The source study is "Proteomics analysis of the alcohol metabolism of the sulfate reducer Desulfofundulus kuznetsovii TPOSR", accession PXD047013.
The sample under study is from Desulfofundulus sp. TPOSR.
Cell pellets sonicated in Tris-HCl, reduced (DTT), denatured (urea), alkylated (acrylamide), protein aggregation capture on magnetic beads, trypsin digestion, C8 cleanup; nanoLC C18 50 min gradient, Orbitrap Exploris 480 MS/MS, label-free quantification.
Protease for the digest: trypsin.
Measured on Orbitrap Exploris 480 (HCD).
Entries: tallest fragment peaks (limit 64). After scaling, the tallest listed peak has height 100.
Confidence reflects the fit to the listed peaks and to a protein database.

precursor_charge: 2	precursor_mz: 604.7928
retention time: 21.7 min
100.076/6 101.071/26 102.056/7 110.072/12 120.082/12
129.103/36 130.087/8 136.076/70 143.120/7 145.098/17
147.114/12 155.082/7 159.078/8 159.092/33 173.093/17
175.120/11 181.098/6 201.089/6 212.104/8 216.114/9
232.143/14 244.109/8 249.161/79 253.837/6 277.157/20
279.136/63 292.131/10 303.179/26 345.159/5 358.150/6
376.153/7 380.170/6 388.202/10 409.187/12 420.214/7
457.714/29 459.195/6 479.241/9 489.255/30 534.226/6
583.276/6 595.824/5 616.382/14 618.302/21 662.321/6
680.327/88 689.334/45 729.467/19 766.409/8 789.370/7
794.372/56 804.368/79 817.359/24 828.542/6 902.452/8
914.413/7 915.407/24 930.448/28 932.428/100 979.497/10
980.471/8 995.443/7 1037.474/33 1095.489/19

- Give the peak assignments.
  175.120 → y1
232.143 → y2
303.179 → y3
489.255 → y4
618.302 → y5
689.334 → y6
804.368 → y7
932.428 → y8
1095.489 → y9
277.157 → b2
914.413 → y8-H2O
915.407 → y8-NH3
457.714 → y8-H2O²⁺
249.161 → a2
173.093 → int AE-CO
201.089 → int AE
292.131 → int YQ
101.071 → imm Q
102.056 → imm E
136.076 → imm Y
159.092 → imm W

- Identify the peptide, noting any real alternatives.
  LYQDAEWAGR (firm, 99%)

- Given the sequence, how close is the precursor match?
  Expected m/z 604.7884; deviation +7.3 ppm.

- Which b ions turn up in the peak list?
  b2.